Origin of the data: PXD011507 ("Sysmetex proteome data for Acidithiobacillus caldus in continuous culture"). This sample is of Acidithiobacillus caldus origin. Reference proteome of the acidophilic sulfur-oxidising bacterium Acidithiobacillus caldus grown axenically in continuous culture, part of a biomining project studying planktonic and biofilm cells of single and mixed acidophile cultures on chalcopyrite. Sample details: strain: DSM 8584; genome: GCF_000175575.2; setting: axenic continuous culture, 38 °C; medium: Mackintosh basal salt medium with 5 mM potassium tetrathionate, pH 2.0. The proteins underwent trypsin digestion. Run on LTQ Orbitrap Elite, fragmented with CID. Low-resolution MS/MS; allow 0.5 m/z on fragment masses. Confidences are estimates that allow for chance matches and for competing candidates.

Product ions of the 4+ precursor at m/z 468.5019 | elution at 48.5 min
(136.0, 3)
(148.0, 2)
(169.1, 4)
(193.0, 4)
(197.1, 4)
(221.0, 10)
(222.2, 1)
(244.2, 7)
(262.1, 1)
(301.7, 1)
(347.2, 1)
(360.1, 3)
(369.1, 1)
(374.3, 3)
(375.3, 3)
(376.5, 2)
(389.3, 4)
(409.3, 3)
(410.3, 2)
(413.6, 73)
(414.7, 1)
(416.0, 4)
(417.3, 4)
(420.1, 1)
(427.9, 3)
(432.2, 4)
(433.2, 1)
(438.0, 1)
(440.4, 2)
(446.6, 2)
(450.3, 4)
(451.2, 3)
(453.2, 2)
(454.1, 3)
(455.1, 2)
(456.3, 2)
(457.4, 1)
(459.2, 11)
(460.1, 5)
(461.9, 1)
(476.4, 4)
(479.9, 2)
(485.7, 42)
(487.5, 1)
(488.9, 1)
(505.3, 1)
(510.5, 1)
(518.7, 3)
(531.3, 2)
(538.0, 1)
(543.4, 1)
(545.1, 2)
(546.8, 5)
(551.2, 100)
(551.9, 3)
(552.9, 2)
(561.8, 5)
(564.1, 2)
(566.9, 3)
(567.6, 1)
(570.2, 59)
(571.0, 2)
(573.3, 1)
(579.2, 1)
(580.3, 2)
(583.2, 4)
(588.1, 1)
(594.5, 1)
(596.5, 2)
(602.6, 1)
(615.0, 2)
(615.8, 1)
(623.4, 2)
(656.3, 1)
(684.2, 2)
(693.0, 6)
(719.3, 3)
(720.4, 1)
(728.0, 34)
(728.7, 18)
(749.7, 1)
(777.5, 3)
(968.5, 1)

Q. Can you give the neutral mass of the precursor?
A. 1869.978 Da = 4 × (m/z − 1.00728).

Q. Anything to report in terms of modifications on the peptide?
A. Modifications to report: none.

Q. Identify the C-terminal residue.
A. K, that is, lysine.

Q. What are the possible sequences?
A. YGPVPEHQTLFDIARK (99%)

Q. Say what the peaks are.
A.
y(14)^3: 551.2
y(15)^3: 570.2
y(12)^3: 485.7
y(12)^2: 728.0
b(2): 221.0
b(12)^2: 693.0
b(10)^2: 561.8
b(4): 417.3
a(2): 193.0
y(3): 374.3
y(13)^2: 777.5
y(10)^2: 615.0

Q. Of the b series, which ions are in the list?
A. b2, b4, b10 and b12.